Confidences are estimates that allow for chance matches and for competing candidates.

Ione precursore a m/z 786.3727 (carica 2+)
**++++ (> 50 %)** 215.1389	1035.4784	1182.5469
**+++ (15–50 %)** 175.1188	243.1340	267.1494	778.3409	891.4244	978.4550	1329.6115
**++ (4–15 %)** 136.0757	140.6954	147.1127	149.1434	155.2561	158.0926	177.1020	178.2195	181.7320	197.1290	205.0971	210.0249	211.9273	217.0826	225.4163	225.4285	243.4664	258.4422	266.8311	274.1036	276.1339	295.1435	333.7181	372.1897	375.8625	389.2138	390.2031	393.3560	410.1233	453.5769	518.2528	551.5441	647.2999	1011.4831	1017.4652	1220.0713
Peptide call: EIFFGSIMEEVDR
Chance of being right: 0.99
Formula: C70H106N16O23S | Monoisotopic mass: 1570.7337 Da | Error: -1.8 ppm | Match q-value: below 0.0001 | Source protein: Glu/Leu/Phe/Val dehydrogenase, C terminal (Fjoh_0457, A5FMS4) | Organism: Flavobacterium johnsoniae | Precursor neutral mass: 1570.731 Da | Stretches of unproven order: E1-I2, V11-D12
Peak identities: y1 (175.12); y3 (389.21); y4 (518.25); y5 (647.30); y6 (778.34); y7 (891.42); y8 (978.46); y9 (1035.48); y10 (1182.55); y11 (1329.61); b2 (243.13); b3 (390.20); y1-NH3 (158.09); y9-H2O (1017.47); b3-H2O (372.19); a2 (215.14); FG-CO internal (177.10); FG internal (205.10); FF-CO internal (267.15); FF internal (295.14)

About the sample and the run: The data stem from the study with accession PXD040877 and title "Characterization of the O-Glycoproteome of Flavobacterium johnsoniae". Sampled organism(s): Flavobacterium johnsoniae UW101. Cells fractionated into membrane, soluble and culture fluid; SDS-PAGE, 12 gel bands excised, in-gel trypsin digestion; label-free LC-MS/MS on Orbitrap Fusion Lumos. Conditions of this sample: strain: UW101; extract: SDS-PAGE gel bands, trypsin digest. The peptides result from digestion with trypsin. Mass spectrometer used: Orbitrap Fusion Lumos.